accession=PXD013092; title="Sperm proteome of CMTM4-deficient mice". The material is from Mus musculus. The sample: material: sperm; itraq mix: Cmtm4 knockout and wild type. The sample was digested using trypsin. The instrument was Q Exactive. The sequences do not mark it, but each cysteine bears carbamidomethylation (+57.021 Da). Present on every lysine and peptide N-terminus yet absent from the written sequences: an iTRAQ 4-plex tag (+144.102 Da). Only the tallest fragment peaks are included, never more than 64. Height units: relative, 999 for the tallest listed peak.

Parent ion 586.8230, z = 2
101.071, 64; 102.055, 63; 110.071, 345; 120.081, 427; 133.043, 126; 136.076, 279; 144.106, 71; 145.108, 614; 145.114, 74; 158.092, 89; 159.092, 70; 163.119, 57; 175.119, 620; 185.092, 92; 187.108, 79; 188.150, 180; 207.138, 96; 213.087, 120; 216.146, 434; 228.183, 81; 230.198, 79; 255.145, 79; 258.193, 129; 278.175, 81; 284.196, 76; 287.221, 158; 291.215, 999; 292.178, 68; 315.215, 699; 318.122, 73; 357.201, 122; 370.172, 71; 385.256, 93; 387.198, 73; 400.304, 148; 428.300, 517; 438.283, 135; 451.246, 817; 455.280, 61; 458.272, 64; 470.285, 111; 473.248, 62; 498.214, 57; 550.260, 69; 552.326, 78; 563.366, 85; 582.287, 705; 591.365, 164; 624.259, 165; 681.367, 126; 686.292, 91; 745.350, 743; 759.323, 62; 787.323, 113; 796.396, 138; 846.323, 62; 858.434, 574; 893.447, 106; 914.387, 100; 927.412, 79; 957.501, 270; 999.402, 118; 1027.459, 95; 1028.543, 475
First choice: AVLYMCK, probability 99%
Molecular formula: C47[13C]6H89N11[15N]2O12S2
Precursor error: -1.9 ppm
Intensity explained: 57%
Cleavages seen: 6 of 6
Protein match: Prostaglandin-H2 D-isomerase (Ptgds, O09114)
Residues whose order the peaks leave open: none
Ions assigned: 133.043 = C(cam) immonium | 136.076 = Y immonium | 145.108 = tag ion | 188.150 = a1 | 216.146 = b1 | 287.221 = a2 | 291.215 = y1 | 315.215 = b2 | 400.304 = a3 | 428.300 = b3 | 451.246 = y2 | 563.366 = a4 | 582.287 = y3 | 591.365 = b4 | 745.350 = y4 | 858.434 = y5 | 957.501 = y6